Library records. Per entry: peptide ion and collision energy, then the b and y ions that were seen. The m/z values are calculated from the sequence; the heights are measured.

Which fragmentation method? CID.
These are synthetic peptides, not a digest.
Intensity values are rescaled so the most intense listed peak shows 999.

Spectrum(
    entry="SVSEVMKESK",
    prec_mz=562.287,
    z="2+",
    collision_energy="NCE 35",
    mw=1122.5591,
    peaks={187.1077: (97, "b2+"), 234.1448: (271, "y2+"), 274.1397: (36, "b3+"), 361.1993: (30, "y6++"), 363.1874: (61, "y3+"), 381.1967: (3, "b7++"), 403.1823: (43, "b4+"), 425.7206: (29, "y7++"), 469.2366: (999, "y8++"), 489.2340: (6, "b9++"), 491.2824: (122, "y4+"), 502.2508: (46, "b5+"), 518.7708: (81, "y9++"), 622.3229: (315, "y5+"), 633.2913: (24, "b6+"), 721.3913: (278, "y6+"), 761.3862: (27, "b7+"), 850.4339: (110, "y7+"), 890.4288: (369, "b8+"), 937.4659: (654, "y8+"), 977.4608: (82, "b9+"), 1036.5343: (1, "y9+")}
)

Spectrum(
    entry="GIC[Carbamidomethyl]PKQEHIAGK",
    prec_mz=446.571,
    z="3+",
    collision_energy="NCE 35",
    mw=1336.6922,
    peaks={138.0893: (1, "y3++"), 147.1128: (7, "y1+"), 171.1128: (50, "b2+"), 194.6314: (1, "y4++"), 204.1343: (17, "y2+"), 263.1608: (21, "y5++"), 275.1714: (40, "y3+"), 327.6821: (2, "y6++"), 331.1435: (75, "b3+"), 342.6785: (3, "b6++"), 388.2554: (57, "y4+"), 407.1998: (7, "b7++"), 455.7589: (52, "y8++"), 475.7293: (65, "b8++"), 504.2853: (537, "y9++"), 525.3143: (28, "y5+"), 532.2713: (37, "b9++"), 556.2912: (6, "b5+"), 567.7899: (19, "b10++"), 584.3006: (999, "y10++"), 596.3006: (47, "b11++"), 654.3569: (14, "y6+"), 684.3497: (3, "b6+"), 782.4155: (20, "y7+"), 813.3923: (9, "b7+"), 910.5105: (4, "y8+"), 950.4512: (5, "b8+"), 1063.5353: (1, "b9+")}
)

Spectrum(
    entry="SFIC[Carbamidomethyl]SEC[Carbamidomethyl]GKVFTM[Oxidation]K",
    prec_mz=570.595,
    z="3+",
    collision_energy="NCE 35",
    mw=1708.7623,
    peaks={198.1016: (1, "y3++"), 235.1077: (127, "b2+"), 271.6358: (3, "y4++"), 294.1482: (2, "y2+"), 321.1700: (1, "y5++"), 348.1918: (44, "b3+"), 385.2175: (11, "y6++"), 395.1959: (8, "y3+"), 413.7282: (7, "y7++"), 508.2224: (24, "b4+"), 535.2257: (16, "b9++"), 542.2643: (84, "y4+"), 558.2648: (33, "y9++"), 584.7599: (5, "b10++"), 595.2545: (5, "b5+"), 601.7808: (148, "y10++"), 641.3327: (15, "y5+"), 658.2941: (7, "b11++"), 681.7961: (606, "y11++"), 708.8179: (3, "b12++"), 724.2971: (7, "b6+"), 738.3382: (999, "y12++"), 769.4277: (5, "y6+"), 782.3356: (7, "b13++"), 811.8724: (8, "y13++"), 826.4492: (4, "y7+"), 884.3277: (2, "b7+"), 941.3492: (5, "b8+"), 986.4798: (1, "y8+"), 1069.4441: (2, "b9+"), 1115.5223: (1, "y9+"), 1168.5126: (1, "b10+"), 1202.5544: (1, "y10+")}
)

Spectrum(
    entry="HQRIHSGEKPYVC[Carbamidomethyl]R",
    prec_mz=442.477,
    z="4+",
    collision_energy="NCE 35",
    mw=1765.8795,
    peaks={133.5660: (1, "b2++"), 141.4135: (1, "b3+++"), 168.0784: (1, "y2++"), 175.1190: (24, "y1+"), 179.1082: (2, "b4+++"), 211.6166: (21, "b3++"), 217.6126: (9, "y3++"), 224.7945: (3, "b5+++"), 266.1248: (37, "b2+"), 268.1586: (12, "b4++"), 299.1443: (8, "y4++"), 315.8265: (14, "b8+++"), 335.1496: (111, "y2+"), 336.6881: (112, "b5++"), 336.8359: (112, "y8+++"), 347.6707: (675, "y5++"), 358.5248: (14, "b9+++"), 365.8466: (14, "y9+++"), 380.2041: (51, "b6++"), 408.7148: (68, "b7++"), 411.5329: (66, "y10+++"), 411.7182: (66, "y6++"), 422.2259: (52, "b3+"), 434.2180: (999, "y3+"), 445.2302: (5, "b11+++"), 473.2361: (203, "b8++"), 476.2395: (7, "y7++"), 501.2613: (147, "y12+++"), 504.7502: (32, "y8++"), 531.5966: (34, "b13+++"), 535.3099: (66, "b4+"), 537.2836: (588, "b9++"), 548.2662: (171, "y9++"), 585.8100: (16, "b10++"), 597.2814: (290, "y4+"), 616.7957: (22, "y10++"), 667.3416: (9, "b11++"), 672.3688: (48, "b5+"), 673.3377: (35, "y11++"), 694.3341: (313, "y5+"), 716.8759: (9, "b12++"), 759.4009: (5, "b6+"), 796.8912: (1, "b13++"), 815.4175: (1, "y13++"), 816.4224: (5, "b7+"), 822.4291: (5, "y6+"), 945.4650: (26, "b8+"), 951.4717: (1, "y7+"), 1008.4931: (2, "y8+"), 1073.5599: (1, "b9+"), 1095.5251: (1, "y9+")}
)

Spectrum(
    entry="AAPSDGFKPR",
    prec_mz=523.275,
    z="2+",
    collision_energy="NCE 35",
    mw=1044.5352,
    peaks={143.0815: (1, "b2+"), 175.1190: (66, "y1+"), 240.1343: (12, "b3+"), 272.1717: (26, "y2+"), 302.6819: (3, "y5++"), 327.1663: (6, "b4+"), 360.1954: (8, "y6++"), 400.2667: (29, "y3+"), 403.7114: (3, "y7++"), 436.2191: (9, "b9++"), 442.1932: (11, "b5+"), 452.2378: (999, "y8++"), 487.7563: (45, "y9++"), 499.2147: (12, "b6+"), 547.3351: (15, "y4+"), 604.3566: (63, "y5+"), 646.2831: (12, "b7+"), 719.3835: (17, "y6+"), 774.3781: (6, "b8+"), 806.4155: (19, "y7+"), 871.4308: (9, "b9+"), 903.4683: (41, "y8+"), 974.5054: (1, "y9+")}
)

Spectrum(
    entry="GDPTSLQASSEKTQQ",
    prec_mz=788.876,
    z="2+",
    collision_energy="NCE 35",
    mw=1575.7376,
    peaks={270.1085: (3, "b3+"), 275.1350: (22, "y2+"), 371.1561: (24, "b4+"), 376.1827: (42, "y3+"), 404.1958: (3, "y7++"), 458.1881: (44, "b5+"), 504.2776: (152, "y4+"), 560.2856: (4, "y10++"), 571.2722: (197, "b6+"), 601.2884: (6, "b12++"), 603.8017: (10, "y11++"), 633.3203: (101, "y5+"), 651.8123: (21, "b13++"), 654.3255: (5, "y12++"), 699.3308: (215, "b7+"), 702.8519: (999, "y13++"), 715.8416: (413, "b14++"), 720.3522: (203, "y6+"), 760.3654: (7, "y14++"), 770.3679: (314, "b8+"), 807.3843: (294, "y7+"), 857.4000: (135, "b9+"), 878.4214: (343, "y8+"), 944.4319: (56, "b10+"), 1006.4800: (248, "y9+"), 1073.4746: (106, "b11+"), 1119.5641: (85, "y10+"), 1201.5696: (99, "b12+"), 1206.5961: (89, "y11+"), 1302.6172: (126, "b13+"), 1307.6438: (10, "y12+"), 1404.6965: (2, "y13+"), 1430.6758: (186, "b14+")}
)